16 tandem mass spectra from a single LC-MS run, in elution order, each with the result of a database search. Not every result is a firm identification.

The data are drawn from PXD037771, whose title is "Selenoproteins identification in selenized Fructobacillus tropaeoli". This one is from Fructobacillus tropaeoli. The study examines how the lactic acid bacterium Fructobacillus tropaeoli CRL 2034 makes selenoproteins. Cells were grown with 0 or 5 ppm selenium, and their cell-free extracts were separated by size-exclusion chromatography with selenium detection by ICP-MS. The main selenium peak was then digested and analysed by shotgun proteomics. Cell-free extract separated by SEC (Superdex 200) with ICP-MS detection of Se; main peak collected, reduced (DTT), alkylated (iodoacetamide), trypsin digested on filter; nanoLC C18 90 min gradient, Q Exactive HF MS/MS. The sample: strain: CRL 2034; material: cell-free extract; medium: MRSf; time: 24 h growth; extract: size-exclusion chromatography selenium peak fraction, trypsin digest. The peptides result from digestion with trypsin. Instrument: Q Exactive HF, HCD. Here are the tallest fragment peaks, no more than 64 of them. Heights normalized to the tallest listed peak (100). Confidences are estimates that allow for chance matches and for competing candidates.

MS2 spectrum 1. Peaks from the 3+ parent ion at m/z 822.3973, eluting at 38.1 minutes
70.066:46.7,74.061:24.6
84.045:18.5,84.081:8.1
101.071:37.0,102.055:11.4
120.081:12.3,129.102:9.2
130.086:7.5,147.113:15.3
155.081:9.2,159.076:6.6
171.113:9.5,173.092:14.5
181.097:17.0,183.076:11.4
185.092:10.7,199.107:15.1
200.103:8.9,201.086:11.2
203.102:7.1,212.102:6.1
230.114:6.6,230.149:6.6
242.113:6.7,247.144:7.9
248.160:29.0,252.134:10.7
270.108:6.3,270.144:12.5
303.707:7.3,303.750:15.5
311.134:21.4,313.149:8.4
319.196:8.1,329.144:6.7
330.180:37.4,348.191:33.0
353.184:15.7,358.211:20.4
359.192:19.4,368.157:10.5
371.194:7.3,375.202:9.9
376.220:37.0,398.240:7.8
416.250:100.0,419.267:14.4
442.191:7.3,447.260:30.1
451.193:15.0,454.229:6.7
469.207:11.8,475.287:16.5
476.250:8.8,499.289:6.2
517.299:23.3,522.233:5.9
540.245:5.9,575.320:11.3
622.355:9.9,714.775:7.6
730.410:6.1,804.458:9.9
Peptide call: EAQGTATSAEPTATTTTDNVTPATK as its M+1 isotope
Certainty: 90%
Modifications: none
Formula: C100H166N28O44
Measured neutral mass: 2464.170 Da (M+1 peak)
Marked peaks: 70.066 P immonium, 74.061 y1(2+), 84.045 E-H2O immonium, 84.081 K-NH3 immonium, 101.071 Q immonium, 102.055 a1, 129.102 y1-H2O, 130.086 y1-NH3, 147.113 y1, 173.092 a2, 183.076 b2-H2O, 201.086 b2, 212.102 int(GTA-H2O), 230.114 int(GTA), 230.149 y2-H2O, 248.160 y2, 252.134 int(PTA-H2O), 270.144 int(PTA), 311.134 b3-H2O, 319.196 y3, 329.144 b3, 368.157 b4-H2O, 371.194 int(PTAT), 398.240 y4-H2O, 416.250 y4, 469.207 b5-H2O, 499.289 y5-H2O, 517.299 y5, 540.245 b6-H2O, 730.410 y7

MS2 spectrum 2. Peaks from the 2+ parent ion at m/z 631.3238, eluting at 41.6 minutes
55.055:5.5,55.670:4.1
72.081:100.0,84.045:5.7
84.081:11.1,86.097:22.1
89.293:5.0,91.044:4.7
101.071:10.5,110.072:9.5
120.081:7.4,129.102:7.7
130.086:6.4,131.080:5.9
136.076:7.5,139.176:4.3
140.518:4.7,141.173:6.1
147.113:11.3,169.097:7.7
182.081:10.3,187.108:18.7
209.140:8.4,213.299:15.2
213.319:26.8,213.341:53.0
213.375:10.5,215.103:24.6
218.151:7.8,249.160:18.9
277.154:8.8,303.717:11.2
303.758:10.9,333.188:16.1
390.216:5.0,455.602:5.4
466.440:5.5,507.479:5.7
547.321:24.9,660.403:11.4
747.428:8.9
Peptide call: VDGDQSITISAR
Certainty: 80%
Measured neutral mass: 1260.633 Da
Marked peaks: 72.081 V immonium, 84.045 Q-NH3 immonium, 86.097 L/I immonium, 101.071 Q immonium, 187.108 a2, 215.103 b2, 333.188 y3, 547.321 y5, 660.403 y6, 747.428 y7

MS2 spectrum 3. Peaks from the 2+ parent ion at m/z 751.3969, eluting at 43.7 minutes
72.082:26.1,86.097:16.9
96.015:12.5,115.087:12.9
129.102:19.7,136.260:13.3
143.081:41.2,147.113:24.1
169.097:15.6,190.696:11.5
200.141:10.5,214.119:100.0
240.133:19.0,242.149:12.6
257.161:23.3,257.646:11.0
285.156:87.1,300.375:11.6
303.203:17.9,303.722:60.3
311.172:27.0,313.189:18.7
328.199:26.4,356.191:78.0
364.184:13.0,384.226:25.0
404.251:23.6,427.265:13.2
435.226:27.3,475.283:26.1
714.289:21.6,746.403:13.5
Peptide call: AAAAAVEATGDVATGVK
Certainty: 99%
Modifications: none
Formula: C63H108N18O24
Measured neutral mass: 1500.779 Da
Marked peaks: 72.082 V immonium, 115.087 a2, 129.102 y1-H2O, 143.081 b2, 147.113 y1, 214.119 b3, 242.149 int(AAV), 257.161 a4, 285.156 b4, 303.203 y3, 313.189 int(AAAV), 328.199 a5, 356.191 b5, 404.251 y4, 475.283 y5, 746.403 y8

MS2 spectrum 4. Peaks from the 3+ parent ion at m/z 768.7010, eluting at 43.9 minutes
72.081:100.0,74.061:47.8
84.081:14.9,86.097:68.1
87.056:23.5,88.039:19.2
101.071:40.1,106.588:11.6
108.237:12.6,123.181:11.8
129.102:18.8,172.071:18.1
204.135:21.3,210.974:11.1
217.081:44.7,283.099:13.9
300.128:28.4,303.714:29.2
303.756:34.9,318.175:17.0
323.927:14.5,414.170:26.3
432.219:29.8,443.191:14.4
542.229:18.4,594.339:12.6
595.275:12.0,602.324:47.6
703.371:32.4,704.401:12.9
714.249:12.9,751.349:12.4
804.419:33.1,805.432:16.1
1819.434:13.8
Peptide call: NGQNQIDAATDTNGVTTGLNNGK as its M+1 isotope
Certainty: 95%
Modifications: none
Formula: C91H151N31O39
Measured neutral mass: 2303.081 Da (M+1 peak)
Marked peaks: 72.081 V immonium, 74.061 y1(2+), 84.081 K-NH3 immonium, 86.097 L/I immonium, 87.056 a1, 88.039 D immonium, 101.071 Q immonium, 129.102 y1-H2O, 172.071 b2, 204.135 y2, 217.081 int(TD), 283.099 b3-NH3, 300.128 b3, 318.175 y3, 414.170 b4, 432.219 y4, 542.229 b5, 602.324 y6, 703.371 y7, 804.419 y8

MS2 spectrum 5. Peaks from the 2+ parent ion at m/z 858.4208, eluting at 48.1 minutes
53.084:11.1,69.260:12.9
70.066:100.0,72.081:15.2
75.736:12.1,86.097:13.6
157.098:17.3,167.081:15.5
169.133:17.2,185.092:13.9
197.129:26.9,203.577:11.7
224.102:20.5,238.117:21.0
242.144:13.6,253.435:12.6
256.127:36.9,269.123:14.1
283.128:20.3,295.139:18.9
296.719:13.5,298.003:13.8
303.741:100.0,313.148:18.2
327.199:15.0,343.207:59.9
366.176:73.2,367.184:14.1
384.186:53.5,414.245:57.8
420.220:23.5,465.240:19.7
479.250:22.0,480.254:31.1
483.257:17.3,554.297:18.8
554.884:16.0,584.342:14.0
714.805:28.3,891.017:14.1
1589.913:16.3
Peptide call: AGPSAVAFSNDDAVAPAR
Certainty: 90%
Modifications: none
Formula: C73H114N22O26
Measured neutral mass: 1714.827 Da
Marked peaks: 70.066 P immonium, 72.081 V immonium, 157.098 int(PS-CO), 167.081 int(PS-H2O), 185.092 int(PS), 238.117 int(PSA-H2O), 256.127 int(PSA), 295.139 b4-H2O, 313.148 b4, 343.207 y3, 366.176 b5-H2O, 384.186 b5, 414.245 y4, 465.240 b6-H2O, 483.257 b6, 554.297 b7, 584.342 y6

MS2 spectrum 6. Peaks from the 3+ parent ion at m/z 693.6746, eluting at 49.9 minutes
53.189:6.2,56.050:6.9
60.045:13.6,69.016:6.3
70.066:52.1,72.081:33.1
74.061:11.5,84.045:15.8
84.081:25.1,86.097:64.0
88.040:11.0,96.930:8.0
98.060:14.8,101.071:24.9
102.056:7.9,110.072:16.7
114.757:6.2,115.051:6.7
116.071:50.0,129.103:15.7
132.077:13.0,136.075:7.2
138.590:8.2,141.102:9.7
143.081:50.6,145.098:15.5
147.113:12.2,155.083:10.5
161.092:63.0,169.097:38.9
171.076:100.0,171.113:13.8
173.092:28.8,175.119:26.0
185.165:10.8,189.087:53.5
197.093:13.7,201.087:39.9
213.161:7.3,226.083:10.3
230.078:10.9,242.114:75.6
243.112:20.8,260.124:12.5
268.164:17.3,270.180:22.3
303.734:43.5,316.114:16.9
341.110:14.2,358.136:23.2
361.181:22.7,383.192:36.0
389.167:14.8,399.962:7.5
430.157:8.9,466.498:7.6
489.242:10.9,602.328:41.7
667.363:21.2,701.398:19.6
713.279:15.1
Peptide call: STAEDNQPAVDIHVLQGER
Certainty: 99%
Modifications: none
Formula: C86H139N27O33
Measured neutral mass: 2078.002 Da
Marked peaks: 60.045 a1, 70.066 P immonium, 72.081 V immonium, 74.061 T immonium, 84.045 E-H2O immonium, 86.097 L/I immonium, 88.040 D immonium, 101.071 Q immonium, 102.056 E immonium, 110.072 H immonium, 141.102 int(PA-CO), 145.098 int(TA-CO), 155.083 int(TA-H2O), 161.092 a2, 169.097 int(PA), 171.076 b2-H2O, 171.113 int(AV), 173.092 int(TA), 175.119 y1, 185.165 int(VL-CO), 189.087 b2, 201.087 int(AE), 213.161 int(VL), 230.078 int(DN), 242.114 b3-H2O, 260.124 b3, 268.164 int(PAV), 316.114 int(AED), 358.136 int(DNQ), 361.181 y3, 383.192 int(PAVD), 389.167 b4, 430.157 int(AEDN), 489.242 y4, 602.328 y5, 667.363 y12(2+), 701.398 y6

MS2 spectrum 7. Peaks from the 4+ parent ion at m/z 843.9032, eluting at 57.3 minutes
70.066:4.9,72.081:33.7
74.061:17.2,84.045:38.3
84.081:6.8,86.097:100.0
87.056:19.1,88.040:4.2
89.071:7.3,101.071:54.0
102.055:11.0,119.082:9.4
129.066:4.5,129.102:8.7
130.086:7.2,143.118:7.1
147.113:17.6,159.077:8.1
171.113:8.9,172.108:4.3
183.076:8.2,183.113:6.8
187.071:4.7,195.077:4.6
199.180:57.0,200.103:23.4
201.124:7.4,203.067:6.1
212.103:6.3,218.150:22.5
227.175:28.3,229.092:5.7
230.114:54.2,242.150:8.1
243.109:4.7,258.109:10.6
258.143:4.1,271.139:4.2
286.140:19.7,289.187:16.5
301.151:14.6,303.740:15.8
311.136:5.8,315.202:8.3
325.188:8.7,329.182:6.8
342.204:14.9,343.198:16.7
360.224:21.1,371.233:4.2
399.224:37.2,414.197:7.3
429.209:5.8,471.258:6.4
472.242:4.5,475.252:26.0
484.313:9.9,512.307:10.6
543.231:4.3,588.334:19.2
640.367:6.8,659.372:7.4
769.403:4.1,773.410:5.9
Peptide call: IIDGIQETAENN[+0.9840]NQAAVTQAQSDADNAIDAAAK as its M+1 isotope
Certainty: 20%
Runners-up: IIDGIQETAENNN[+0.9840]QAAVTQAQSDADNAIDAAAK as its M+1 isotope (20%); IIDGIQETAEN[+0.9840]NNQAAVTQAQSDADNAIDAAAK as its M+1 isotope (20%); IIDGIQETAENNNQAAVTQAQ[+0.9840]SDADNAIDAAAK as its M+1 isotope (5%)
Measured neutral mass: 3371.584 Da (M+1 peak)
Marked peaks under the best match: 72.081 V immonium, 74.061 y1(2+), 84.045 E-H2O immonium, 84.081 K-NH3 immonium, 86.097 L/I immonium, 87.056 N immonium, 88.040 D immonium, 101.071 Q immonium, 102.055 E immonium, 129.102 y1-H2O, 130.086 y1-NH3, 143.118 int(GI-CO), 147.113 y1, 159.077 int(DA-CO), 171.113 int(GI), 172.108 int(QA-CO), 187.071 int(DA), 199.180 a2, 200.103 int(QA), 201.124 y2-NH3, 203.067 int(SD), 212.103 int(TQ-H2O), 218.150 y2, 227.175 b2, 230.114 int(TQ), 242.150 int(IQ), 243.109 int(NQ), 258.109 int(QE), 271.139 int(QAA), 286.140 int(IDG), 289.187 y3, 301.151 int(TQA), 329.182 int(VTQ), 342.204 b3, 343.198 y4-NH3, 360.224 y4, 399.224 b4, 414.197 int(DGIQ), 429.209 int(TQAQ), 472.242 int(IQET), 475.252 y5, 484.313 a5, 512.307 b5, 588.334 y6, 640.367 b6, 659.372 y7, 769.403 b7, 773.410 y8

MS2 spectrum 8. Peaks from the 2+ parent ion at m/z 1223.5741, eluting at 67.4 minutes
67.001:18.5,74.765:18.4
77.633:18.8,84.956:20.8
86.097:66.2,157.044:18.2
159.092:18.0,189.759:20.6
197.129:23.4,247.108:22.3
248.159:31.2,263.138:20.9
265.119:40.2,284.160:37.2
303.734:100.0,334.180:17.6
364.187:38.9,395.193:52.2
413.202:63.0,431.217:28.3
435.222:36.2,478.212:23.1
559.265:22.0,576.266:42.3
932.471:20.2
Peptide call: ESITYVAWPTYDEEALVDDTK as its M+1 isotope
Certainty: 60%
Measured neutral mass: 2445.134 Da (M+1 peak)
Marked peaks: 86.097 L/I immonium, 159.092 W immonium, 248.159 y2, 364.187 int(TYV), 413.202 b4-H2O, 431.217 b4, 435.222 int(TYVA), 478.212 y4, 559.265 y5-H2O, 576.266 b5-H2O

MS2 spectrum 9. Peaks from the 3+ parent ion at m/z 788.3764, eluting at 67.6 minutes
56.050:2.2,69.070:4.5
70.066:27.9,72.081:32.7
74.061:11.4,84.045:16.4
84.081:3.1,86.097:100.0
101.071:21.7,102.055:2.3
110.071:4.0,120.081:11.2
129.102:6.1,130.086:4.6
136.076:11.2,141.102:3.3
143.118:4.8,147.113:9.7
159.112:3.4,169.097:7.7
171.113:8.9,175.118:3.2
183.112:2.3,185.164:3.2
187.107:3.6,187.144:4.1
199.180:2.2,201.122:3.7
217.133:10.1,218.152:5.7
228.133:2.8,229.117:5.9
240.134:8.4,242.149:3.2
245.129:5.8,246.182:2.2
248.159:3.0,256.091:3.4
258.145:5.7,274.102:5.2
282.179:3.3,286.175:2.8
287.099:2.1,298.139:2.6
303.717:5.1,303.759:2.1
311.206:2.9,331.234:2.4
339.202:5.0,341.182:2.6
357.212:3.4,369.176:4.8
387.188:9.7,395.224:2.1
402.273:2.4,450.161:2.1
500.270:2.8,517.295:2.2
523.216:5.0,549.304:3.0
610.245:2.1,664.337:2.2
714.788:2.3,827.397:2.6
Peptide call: IDSALYN[+0.9840]GDTIQPFYDSMIAK
Certainty: 75%
Runners-up: IDSALYNGDTIQ[+0.9840]PFYDSMIAK (5%)
Measured neutral mass: 2362.107 Da
Marked peaks under the best match: 70.066 P immonium, 74.061 y1(2+), 84.045 Q-NH3 immonium, 84.081 K-NH3 immonium, 86.097 L/I immonium, 101.071 Q immonium, 120.081 F immonium, 129.102 y1-H2O, 130.086 y1-NH3, 136.076 Y immonium, 147.113 y1, 201.122 a2, 217.133 int(PF-CO), 218.152 y2, 229.117 b2, 242.149 int(IQ), 245.129 int(PF), 256.091 int(DSA-H2O), 274.102 int(DSA), 298.139 b3-H2O, 331.234 y3, 339.202 int(IQP), 369.176 b4-H2O, 387.188 b4, 500.270 b5, 523.216 int(PFYD), 549.304 y5, 664.337 y6, 827.397 y7

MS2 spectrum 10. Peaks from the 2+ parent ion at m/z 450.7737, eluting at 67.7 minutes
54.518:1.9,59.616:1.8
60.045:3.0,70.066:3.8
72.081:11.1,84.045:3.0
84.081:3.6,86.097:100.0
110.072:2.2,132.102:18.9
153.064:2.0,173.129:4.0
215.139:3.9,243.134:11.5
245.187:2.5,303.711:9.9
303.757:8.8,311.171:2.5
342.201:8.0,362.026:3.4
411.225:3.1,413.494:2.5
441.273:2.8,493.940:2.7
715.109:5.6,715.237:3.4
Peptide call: IEVVQSLL
Certainty: 98%
Modifications: none
Formula: C41H73N9O13
Measured neutral mass: 899.533 Da
Marked peaks: 60.045 S immonium, 72.081 V immonium, 84.045 E-H2O immonium, 86.097 L/I immonium, 132.102 y1, 215.139 a2, 243.134 b2, 245.187 y2, 342.201 b3, 441.273 b4

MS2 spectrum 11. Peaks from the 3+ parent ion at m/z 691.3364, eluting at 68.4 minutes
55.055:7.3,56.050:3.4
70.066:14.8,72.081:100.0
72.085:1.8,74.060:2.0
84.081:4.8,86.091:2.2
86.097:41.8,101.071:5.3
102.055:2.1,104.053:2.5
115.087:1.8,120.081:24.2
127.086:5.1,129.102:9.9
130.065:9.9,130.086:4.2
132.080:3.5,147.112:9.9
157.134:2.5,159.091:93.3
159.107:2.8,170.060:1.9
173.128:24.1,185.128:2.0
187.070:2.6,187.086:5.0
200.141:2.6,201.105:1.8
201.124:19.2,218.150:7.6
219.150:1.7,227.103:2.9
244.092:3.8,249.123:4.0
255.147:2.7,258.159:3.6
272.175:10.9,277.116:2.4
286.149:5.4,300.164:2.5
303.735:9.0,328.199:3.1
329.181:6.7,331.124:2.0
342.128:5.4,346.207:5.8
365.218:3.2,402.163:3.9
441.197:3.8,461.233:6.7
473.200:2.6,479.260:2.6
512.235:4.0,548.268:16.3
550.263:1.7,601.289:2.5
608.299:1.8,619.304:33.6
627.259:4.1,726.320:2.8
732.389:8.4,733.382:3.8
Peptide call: IGDPEDVADAAVWLASDQAK as its M+1 isotope
Certainty: 99%
Modifications: none
Formula: C90H139N23O33
Measured neutral mass: 2070.987 Da (M+1 peak)
Marked peaks: 70.066 P immonium, 72.081 V immonium, 74.060 y1(2+), 84.081 K-NH3 immonium, 86.097 L/I immonium, 101.071 Q immonium, 102.055 E immonium, 129.102 y1-H2O, 130.086 y1-NH3, 147.112 y1, 157.134 int(LA-CO), 159.091 W immonium, 185.128 int(LA), 187.070 int(AD), 200.141 y2-H2O, 201.124 y2-NH3, 218.150 y2, 227.103 int(PE), 244.092 int(DQ), 328.199 y3-H2O, 329.181 y3-NH3, 331.124 int(SDQ), 342.128 int(DPE), 346.207 y3, 402.163 int(ASDQ), 441.197 int(PEDV), 461.233 y4, 512.235 b5, 548.268 y5, 601.289 y6-H2O, 619.304 y6, 627.259 b6, 726.320 b7, 732.389 y7

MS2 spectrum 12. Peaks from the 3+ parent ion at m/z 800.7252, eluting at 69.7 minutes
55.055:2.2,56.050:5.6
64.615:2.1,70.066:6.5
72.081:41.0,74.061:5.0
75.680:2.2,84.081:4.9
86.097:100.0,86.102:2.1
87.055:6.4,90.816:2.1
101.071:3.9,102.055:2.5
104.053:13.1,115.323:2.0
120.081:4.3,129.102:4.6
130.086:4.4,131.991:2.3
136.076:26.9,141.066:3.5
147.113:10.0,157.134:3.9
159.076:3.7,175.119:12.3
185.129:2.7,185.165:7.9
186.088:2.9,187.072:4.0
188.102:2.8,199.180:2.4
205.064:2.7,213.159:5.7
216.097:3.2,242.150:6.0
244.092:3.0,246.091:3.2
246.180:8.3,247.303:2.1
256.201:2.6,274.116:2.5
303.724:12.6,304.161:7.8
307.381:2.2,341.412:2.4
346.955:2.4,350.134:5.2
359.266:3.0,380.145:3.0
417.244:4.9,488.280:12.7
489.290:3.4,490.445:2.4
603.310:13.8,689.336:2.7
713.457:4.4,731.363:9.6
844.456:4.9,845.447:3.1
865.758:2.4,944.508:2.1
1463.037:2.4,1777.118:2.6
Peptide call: ADYTGMLGTTM[+15.9949]NALVLQDALER as its M+1 isotope
Certainty: 45%
Runners-up: ADYTGM[+15.9949]LGTTMNALVLQDALER as its M+1 isotope (40%)
The peaks do not settle the modification site.
Measured neutral mass: 2399.154 Da (M+1 peak)
Marked peaks under the best match: 72.081 V immonium, 74.061 T immonium, 86.097 L/I immonium, 87.055 N immonium, 101.071 Q immonium, 102.055 E immonium, 104.053 M immonium, 136.076 Y immonium, 157.134 int(AL-CO), 159.076 a2, 175.119 y1, 185.129 int(AL), 185.165 int(LV-CO), 186.088 int(NA), 187.072 b2, 213.159 int(LV), 216.097 int(QD-CO), 242.150 int(LQ), 244.092 int(QD), 304.161 y2, 350.134 b3, 380.145 int(DYT), 417.244 y3, 488.280 y4, 603.310 y5, 731.363 y6, 844.456 y7

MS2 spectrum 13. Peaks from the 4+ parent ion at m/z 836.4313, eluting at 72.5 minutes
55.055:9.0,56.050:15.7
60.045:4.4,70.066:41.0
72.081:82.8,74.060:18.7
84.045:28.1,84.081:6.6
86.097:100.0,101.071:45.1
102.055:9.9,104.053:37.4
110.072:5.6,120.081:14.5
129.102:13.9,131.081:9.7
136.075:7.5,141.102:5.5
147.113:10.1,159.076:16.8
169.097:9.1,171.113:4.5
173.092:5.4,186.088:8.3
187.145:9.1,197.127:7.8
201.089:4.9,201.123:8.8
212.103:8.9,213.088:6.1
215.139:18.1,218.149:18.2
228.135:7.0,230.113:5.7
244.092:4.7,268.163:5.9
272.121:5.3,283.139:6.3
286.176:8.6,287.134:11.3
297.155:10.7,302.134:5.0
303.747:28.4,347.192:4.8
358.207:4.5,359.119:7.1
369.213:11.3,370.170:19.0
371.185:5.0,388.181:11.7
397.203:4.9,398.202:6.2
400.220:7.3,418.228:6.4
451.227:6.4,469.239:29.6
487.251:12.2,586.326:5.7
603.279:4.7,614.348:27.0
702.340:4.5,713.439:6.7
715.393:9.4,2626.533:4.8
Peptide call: SAQTVVAAETMVQDDVTALTLGQPAQTPVAEAK as its M+2 isotope
Certainty: 90%
Modifications: none
Formula: C142H238N38O52S
Measured neutral mass: 3341.696 Da (M+2 peak)
Marked peaks: 60.045 a1, 70.066 P immonium, 72.081 V immonium, 74.060 y1(2+), 84.045 E-H2O immonium, 84.081 K-NH3 immonium, 86.097 L/I immonium, 101.071 Q immonium, 102.055 E immonium, 104.053 M immonium, 129.102 y1-H2O, 131.081 a2, 141.102 int(PA-CO), 147.113 y1, 159.076 b2, 169.097 int(PA), 171.113 int(VA), 173.092 int(TA), 186.088 int(GQ), 187.145 int(LT-CO), 197.127 int(PV), 201.089 int(AE), 201.123 y2-NH3, 212.103 int(QT-H2O), 215.139 int(LT), 218.149 y2, 228.135 int(VQ), 230.113 int(QT), 244.092 int(QD), 268.163 int(PVA), 272.121 int(AAE), 283.139 int(GQP), 286.176 int(TAL), 287.134 b3, 297.155 int(QPA), 302.134 int(AET), 347.192 y3, 358.207 y7(2+), 359.119 int(QDD), 369.213 int(TPVA), 370.170 b4-H2O, 388.181 b4, 398.202 int(PAQT), 400.220 y4-H2O, 418.228 y4, 469.239 b5-H2O, 487.251 b5, 586.326 b6, 614.348 y6, 715.393 y7

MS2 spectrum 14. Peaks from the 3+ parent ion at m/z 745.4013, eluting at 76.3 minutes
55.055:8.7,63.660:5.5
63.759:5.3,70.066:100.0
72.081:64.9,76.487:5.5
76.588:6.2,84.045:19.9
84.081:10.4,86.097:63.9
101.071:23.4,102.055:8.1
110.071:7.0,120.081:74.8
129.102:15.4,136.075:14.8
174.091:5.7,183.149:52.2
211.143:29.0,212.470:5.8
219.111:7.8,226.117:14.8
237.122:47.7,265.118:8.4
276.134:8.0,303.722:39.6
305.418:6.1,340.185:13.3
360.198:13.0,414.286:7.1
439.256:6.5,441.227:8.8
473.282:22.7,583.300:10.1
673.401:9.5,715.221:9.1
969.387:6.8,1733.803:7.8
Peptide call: TYPIETAAFQPIVETVLANR as its M+1 isotope
Certainty: 60%
Measured neutral mass: 2233.182 Da (M+1 peak)
Marked peaks: 70.066 P immonium, 72.081 V immonium, 84.045 E-H2O immonium, 86.097 L/I immonium, 101.071 Q immonium, 102.055 E immonium, 120.081 F immonium, 136.075 Y immonium, 183.149 int(PI-CO), 211.143 int(PI), 219.111 int(AF), 226.117 int(QP), 237.122 a2, 265.118 b2, 276.134 int(FQ), 340.185 int(PIE), 360.198 y3, 439.256 int(PIVE), 473.282 y4, 673.401 y6

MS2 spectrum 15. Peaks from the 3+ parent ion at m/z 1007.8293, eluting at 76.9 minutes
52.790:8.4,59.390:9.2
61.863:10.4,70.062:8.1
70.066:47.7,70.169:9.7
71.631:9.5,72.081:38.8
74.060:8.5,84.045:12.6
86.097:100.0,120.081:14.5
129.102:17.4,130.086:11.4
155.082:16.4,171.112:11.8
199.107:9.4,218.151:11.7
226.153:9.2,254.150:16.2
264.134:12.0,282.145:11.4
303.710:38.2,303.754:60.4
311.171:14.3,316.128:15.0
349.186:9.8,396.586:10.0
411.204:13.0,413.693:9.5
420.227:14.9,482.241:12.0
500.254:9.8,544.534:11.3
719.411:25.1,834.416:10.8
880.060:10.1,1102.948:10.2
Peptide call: EWLASLDVPTTLPGVGIETDQDFDAMAK as its M+2 isotope
Certainty: 60%
Measured neutral mass: 3020.466 Da (M+2 peak)
Marked peaks: 70.066 P immonium, 72.081 V immonium, 74.060 y1(2+), 84.045 E-H2O immonium, 86.097 L/I immonium, 120.081 F immonium, 129.102 y1-H2O, 130.086 y1-NH3, 155.082 int(PG), 171.112 int(GI), 199.107 int(PT), 218.151 y2, 254.150 int(PGV), 311.171 int(PGVG), 316.128 b2, 349.186 y3, 411.204 b3-H2O, 420.227 y4, 482.241 b4-H2O, 500.254 b4

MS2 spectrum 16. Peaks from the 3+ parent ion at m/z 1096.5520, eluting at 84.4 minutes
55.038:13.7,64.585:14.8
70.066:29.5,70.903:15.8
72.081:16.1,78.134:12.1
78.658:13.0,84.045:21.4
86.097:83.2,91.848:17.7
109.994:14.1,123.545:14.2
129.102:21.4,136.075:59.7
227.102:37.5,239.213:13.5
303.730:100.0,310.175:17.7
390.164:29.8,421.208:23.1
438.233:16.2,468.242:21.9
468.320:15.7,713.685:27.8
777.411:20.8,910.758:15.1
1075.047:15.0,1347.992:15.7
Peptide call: NGVYQGLDLAPEYLLSDQAFAEIPEIQYK as its M+3 isotope
Certainty: 50%
Runners-up: N[+0.9840]GVYQGLDLAPEYLLSDQAFAEIPEIQYK as its M+2 isotope (10%)
Deamidation and a 13C precursor both add about 1 Da.
Measured neutral mass: 3286.634 Da (M+3 peak)
Marked peaks under the best match: 70.066 P immonium, 72.081 V immonium, 84.045 E-H2O immonium, 86.097 L/I immonium, 129.102 y1-H2O, 136.075 Y immonium, 310.175 y2, 390.164 int(PEY), 421.208 y3-NH3, 438.233 y3, 468.242 int(PEIQ), 777.411 y6